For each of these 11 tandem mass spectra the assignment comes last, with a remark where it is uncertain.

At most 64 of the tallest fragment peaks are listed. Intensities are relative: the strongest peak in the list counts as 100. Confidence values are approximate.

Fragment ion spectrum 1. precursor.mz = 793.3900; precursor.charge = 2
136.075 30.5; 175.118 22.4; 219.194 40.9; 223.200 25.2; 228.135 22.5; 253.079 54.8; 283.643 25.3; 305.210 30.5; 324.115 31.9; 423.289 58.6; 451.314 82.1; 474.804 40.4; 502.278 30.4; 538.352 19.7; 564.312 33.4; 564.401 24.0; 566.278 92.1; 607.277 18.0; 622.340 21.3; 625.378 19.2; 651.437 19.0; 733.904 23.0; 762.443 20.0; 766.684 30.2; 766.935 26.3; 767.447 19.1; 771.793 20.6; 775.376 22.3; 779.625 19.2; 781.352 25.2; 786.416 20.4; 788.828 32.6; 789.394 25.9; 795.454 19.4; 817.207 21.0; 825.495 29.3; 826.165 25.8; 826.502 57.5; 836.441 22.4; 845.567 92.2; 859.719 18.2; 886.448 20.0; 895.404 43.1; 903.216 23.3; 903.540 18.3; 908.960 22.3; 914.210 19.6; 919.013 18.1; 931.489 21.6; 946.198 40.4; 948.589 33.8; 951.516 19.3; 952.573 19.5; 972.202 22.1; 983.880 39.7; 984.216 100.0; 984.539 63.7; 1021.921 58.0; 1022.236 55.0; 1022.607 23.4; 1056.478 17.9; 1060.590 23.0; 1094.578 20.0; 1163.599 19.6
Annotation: none made
Best candidate: not identified

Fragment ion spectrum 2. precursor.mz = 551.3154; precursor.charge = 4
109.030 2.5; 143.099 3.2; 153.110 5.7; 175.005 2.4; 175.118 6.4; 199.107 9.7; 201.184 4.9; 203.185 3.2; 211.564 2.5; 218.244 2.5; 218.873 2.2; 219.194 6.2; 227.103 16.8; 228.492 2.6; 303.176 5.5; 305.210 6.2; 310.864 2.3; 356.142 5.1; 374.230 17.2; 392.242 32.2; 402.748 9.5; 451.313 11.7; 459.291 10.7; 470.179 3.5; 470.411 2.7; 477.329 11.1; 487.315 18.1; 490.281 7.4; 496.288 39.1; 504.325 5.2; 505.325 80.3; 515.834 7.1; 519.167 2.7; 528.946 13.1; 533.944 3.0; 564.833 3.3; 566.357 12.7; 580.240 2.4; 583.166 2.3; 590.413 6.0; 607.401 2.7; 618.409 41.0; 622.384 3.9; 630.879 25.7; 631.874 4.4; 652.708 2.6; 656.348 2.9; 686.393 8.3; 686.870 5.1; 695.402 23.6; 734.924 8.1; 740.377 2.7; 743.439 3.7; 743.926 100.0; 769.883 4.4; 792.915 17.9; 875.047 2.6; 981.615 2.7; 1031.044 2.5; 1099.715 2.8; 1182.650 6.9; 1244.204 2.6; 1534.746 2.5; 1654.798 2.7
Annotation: y1 at 175.12 | y2 at 303.18 | y10²⁺ at 792.92 | y10³⁺ at 528.95 | b1 at 392.24 | b2 at 505.33 | b3 at 618.41 | y4-H3PO4²⁺ at 402.75 | y5-H3PO4²⁺ at 459.29 | y6-H3PO4²⁺ at 515.83 | y7-H3PO4²⁺ at 566.36 | y8-H3PO4²⁺ at 630.88 | y9-H3PO4²⁺ at 695.40 | y10-H3PO4²⁺ at 743.93 | b2-H2O at 487.32 | a2 at 477.33 | a3 at 590.41 | internal PE-CO at 199.11 | internal PE at 227.10 | internal PEE at 356.14 | cleaved tag at 305.21
Best candidate: (+304.21)-SILPEETLLK(+304.21)S(+79.97)QR (0.99)
Monoisotopic mass: 2201.2282 Da | Error: +1.9 ppm | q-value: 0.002 | Protein match: Uncharacterized protein (PTTT1_LOCUS4894, A0A8J9RZZ5) | Location: 20-32

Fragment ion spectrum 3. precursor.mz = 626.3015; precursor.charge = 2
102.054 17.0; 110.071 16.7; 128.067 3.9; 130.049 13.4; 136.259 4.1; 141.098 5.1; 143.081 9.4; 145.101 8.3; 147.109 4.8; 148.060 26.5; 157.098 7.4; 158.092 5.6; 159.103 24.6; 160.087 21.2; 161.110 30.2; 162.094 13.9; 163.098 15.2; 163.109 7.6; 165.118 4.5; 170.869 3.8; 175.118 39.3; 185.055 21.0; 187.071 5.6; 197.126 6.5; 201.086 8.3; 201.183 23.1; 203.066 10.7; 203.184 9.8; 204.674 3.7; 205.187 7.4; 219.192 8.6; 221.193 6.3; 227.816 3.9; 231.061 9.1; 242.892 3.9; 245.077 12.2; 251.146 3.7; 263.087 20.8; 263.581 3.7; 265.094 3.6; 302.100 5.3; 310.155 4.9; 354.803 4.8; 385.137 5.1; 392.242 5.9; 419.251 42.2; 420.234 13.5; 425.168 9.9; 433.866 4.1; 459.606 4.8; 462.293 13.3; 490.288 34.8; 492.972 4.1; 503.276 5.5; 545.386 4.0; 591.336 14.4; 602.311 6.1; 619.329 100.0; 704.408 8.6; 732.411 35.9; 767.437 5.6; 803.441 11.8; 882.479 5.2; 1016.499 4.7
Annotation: y1 at 148.06 | y2 at 263.09 | b1 at 419.25 | b2 at 490.29 | b3 at 619.33 | b4 at 732.41 | b5 at 803.44 | y1-H2O at 130.05 | y2-H2O at 245.08 | a2 at 462.29 | a3 at 591.34 | internal AA at 143.08 | internal AD at 187.07 | internal AE at 201.09 | internal DD-CO at 203.07 | internal DD at 231.06 | Imm-E at 102.05
Best candidate: (+304.21)-NAELAADDE (0.90)
Monoisotopic mass: 1250.5933 Da | Error: -3.9 ppm | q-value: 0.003 | Protein match: Large ribosomal subunit protein uL18 C-terminal eukaryotes domain-containing protein (PTTT1_LOCUS2792, A0A8J9RYD6) | Location: 296-304

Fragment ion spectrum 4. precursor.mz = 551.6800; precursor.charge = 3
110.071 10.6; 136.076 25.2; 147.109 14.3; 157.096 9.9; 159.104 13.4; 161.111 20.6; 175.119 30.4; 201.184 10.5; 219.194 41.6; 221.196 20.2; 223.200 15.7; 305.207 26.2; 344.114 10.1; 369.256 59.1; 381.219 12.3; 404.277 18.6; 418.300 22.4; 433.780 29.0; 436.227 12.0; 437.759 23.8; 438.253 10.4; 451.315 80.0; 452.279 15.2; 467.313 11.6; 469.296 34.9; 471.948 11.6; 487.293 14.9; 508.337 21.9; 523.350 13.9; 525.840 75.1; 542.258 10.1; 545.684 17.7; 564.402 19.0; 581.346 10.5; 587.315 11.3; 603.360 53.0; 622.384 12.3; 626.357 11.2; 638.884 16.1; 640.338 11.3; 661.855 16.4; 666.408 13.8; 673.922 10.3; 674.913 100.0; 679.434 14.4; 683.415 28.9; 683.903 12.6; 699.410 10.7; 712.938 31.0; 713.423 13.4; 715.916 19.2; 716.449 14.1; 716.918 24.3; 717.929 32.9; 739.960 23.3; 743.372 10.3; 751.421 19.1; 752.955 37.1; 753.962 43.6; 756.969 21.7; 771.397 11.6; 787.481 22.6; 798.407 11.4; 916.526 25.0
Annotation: y1 at 175.12 | y5 at 603.36 | y6 at 716.45 | y7 at 787.48 | y8 at 916.53 | b1²⁺ at 369.26 | b2²⁺ at 433.78 | b3²⁺ at 469.30 | b4²⁺ at 525.84 | b7²⁺ at 683.42 | b8²⁺ at 739.96 | y6-NH3 at 699.41 | b7-NH3²⁺ at 674.91 | prec-H2O³⁺ at 545.68
Best candidate: (+304.21)-K(+304.21)EALPFAIR (0.75); else something unlisted (0.25)

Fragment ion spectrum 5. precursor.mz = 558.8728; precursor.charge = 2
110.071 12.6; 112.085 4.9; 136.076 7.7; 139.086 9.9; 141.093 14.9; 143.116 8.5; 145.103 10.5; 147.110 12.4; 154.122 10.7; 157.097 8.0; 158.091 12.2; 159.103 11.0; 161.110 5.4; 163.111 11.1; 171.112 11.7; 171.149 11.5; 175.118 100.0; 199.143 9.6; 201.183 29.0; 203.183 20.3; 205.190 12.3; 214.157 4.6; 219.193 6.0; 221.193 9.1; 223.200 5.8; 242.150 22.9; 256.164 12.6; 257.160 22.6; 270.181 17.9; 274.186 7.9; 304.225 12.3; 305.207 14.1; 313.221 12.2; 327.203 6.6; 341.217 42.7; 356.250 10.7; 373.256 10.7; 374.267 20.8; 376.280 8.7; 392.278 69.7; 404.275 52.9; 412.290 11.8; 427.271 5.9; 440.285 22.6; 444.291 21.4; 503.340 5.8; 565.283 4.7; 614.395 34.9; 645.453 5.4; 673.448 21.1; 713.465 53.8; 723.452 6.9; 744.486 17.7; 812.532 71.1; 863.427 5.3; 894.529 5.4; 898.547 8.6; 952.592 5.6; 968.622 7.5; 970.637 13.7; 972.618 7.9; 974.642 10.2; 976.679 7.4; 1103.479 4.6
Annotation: y1 at 175.12 | y2 at 274.19 | y3 at 373.26 | y4 at 444.29 | y6 at 614.40 | y7 at 713.47 | b1 at 404.28 | b2 at 503.34 | b4 at 673.45 | b5 at 744.49 | y1-NH3 at 158.09 | y2-NH3 at 257.16 | y4-NH3 at 427.27 | a1 at 376.28 | a4 at 645.45 | internal GLA at 242.15 | internal VGL at 270.18 | internal VGLA at 341.22 | Imm-R-NH3 at 112.09
Best candidate: (+304.21)-VVGLAVVR (0.85); else something unlisted (0.15)
Monoisotopic mass: 1115.7333 Da | Error: -2.0 ppm | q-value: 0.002 | Protein match: Uncharacterized protein (SybF, B7G495) | Location: 3-10

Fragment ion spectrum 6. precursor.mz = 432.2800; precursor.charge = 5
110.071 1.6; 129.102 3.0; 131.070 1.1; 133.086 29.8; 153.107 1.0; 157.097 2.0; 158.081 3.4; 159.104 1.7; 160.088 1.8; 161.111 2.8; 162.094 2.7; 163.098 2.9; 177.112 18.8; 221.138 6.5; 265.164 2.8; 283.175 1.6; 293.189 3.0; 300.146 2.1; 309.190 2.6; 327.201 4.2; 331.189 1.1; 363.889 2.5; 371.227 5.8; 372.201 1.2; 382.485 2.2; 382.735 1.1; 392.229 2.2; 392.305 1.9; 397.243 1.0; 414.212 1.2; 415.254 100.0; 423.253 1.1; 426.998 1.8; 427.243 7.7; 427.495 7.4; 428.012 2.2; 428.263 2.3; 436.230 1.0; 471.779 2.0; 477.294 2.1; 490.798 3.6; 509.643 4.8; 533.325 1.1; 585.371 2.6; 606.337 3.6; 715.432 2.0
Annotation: none made
Best candidate: unassigned

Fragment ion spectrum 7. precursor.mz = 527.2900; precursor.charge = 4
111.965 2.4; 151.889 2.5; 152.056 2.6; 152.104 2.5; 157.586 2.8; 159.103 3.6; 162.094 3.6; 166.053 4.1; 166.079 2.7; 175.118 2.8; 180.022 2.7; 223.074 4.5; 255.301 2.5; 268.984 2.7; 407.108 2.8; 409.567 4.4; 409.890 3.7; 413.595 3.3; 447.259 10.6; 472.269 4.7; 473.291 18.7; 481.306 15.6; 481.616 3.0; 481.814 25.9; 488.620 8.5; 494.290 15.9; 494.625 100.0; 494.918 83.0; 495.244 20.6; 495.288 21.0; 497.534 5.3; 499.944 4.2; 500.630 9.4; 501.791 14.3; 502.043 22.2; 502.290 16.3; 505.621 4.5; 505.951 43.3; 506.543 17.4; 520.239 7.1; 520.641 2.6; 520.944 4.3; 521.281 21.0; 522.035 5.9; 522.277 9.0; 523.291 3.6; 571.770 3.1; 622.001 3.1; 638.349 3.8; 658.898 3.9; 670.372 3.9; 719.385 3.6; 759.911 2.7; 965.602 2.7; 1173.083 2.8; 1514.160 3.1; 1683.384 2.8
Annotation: none made
Best candidate: none found

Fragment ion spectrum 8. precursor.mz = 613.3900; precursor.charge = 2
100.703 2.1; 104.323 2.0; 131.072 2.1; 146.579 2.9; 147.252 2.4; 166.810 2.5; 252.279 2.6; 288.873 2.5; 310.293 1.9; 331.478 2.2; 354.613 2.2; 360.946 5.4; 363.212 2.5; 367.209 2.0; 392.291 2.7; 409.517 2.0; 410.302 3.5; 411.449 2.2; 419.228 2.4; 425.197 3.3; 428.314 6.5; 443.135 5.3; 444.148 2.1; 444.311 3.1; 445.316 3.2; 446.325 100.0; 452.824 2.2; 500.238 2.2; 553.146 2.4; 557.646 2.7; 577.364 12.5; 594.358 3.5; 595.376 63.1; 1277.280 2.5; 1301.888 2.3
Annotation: none made
Best candidate: unknown

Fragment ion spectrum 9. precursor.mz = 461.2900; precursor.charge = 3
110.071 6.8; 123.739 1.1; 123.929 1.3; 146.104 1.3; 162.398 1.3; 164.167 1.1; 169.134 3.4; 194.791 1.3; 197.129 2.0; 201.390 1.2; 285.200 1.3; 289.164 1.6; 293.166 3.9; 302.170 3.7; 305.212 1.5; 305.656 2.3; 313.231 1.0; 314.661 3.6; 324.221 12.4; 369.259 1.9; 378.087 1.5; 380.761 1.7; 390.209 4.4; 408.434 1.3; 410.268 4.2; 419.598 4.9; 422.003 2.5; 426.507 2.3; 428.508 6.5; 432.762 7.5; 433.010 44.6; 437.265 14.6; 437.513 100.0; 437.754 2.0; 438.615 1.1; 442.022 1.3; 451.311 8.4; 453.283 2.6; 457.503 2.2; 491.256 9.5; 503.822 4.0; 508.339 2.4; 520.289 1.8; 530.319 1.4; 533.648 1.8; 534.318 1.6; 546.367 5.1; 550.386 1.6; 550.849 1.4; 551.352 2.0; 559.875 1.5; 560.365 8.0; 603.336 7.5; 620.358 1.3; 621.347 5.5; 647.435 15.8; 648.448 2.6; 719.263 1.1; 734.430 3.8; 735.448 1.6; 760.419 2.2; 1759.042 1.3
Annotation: y1 at 451.31 | y2 at 550.39 | y3 at 647.44 | y3²⁺ at 324.22 | y6²⁺ at 503.82 | b4 at 735.45 | cleaved tag at 305.21
Best candidate: (+304.21)-AYVPPVK(+304.21) (0.25); else (+304.21)-NTTIPVK(+304.21) via the M+1 peak (0.15); else something unlisted (0.60)
More than one sequence is compatible with the scan.

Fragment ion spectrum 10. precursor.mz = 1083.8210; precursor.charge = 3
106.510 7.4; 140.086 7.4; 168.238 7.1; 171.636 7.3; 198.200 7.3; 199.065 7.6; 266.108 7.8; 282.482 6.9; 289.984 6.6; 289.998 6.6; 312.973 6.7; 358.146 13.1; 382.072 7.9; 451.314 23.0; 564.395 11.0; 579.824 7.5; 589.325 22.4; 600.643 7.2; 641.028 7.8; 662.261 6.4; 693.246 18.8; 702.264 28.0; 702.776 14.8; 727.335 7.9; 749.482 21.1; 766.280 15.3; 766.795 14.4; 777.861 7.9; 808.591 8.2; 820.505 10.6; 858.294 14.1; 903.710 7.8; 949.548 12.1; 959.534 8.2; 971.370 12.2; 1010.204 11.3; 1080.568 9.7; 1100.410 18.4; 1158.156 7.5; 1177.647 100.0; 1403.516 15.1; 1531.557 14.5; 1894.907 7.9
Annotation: y1 at 451.31 | y2 at 564.40 | y4 at 749.48 | y5 at 820.51 | y6 at 949.55 | y8 at 1177.65 | y8²⁺ at 589.33 | b7-H3PO4 at 858.29 | b8-H3PO4 at 971.37 | b9-H3PO4 at 1100.41 | b12-H3PO4 at 1403.52 | b12-H3PO4²⁺ at 702.26 | b14-H3PO4 at 1531.56 | b14-H3PO4²⁺ at 766.28
Best candidate: (+42.01)-S(+79.97)DSEDYHIESTDAGASATIPMEAGQIK(+304.21) (0.70); else (+42.01)-SDS(+79.97)EDYHIESTDAGASATIPMEAGQIK(+304.21) (0.15); else something unlisted (0.15)
These differ only in where the modification sits.
Protein match: Uncharacterized protein (PTTT1_LOCUS5738, A0A8J9SEU8) | Location: 2-28

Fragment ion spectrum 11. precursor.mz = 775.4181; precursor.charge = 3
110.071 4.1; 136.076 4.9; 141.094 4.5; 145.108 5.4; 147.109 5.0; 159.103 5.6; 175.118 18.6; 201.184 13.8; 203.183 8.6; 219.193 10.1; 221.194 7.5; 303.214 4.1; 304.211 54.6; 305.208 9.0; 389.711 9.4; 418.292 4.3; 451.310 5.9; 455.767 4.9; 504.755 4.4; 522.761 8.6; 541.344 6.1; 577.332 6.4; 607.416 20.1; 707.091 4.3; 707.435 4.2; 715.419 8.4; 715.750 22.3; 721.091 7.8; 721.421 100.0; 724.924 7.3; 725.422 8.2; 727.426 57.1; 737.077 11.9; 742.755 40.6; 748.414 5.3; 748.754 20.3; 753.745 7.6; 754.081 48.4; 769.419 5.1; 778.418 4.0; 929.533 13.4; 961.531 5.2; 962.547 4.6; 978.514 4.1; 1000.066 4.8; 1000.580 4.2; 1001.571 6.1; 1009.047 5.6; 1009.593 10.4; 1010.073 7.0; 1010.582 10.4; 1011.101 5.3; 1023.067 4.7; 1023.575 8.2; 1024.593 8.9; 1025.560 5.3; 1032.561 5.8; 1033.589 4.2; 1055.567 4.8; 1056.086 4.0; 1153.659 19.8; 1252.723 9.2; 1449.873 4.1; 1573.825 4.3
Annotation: y1 at 175.12 | y2 at 607.42 | y2²⁺ at 304.21 | y8 at 1153.66 | y8²⁺ at 577.33 | y9 at 1252.72 | y11²⁺ at 724.92 | b4-H3PO4 at 778.42 | b4-H3PO4²⁺ at 389.71 | prec-H3PO4³⁺ at 742.76 | prec-CH4SO³⁺ at 754.08 | y11²⁺ 13C at 725.42
Best candidate: (+304.21)-M(+15.99)RST(+79.97)PVVGGGLFDK(+304.21)R (0.50); else (+304.21)-M(+15.99)RS(+79.97)TPVVGGGLFDK(+304.21)R (0.35)
These differ only in where the modification sits.
Protein match: Cation/H+ exchanger transmembrane domain-containing protein (PHATRDRAFT_50516, B7GEC5) | Location: 666-680

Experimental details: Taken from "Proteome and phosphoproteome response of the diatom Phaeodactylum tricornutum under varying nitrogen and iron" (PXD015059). Material from Phaeodactylum tricornutum was analysed. Protein digestion was performed with trypsin. Run on LTQ Orbitrap Velos.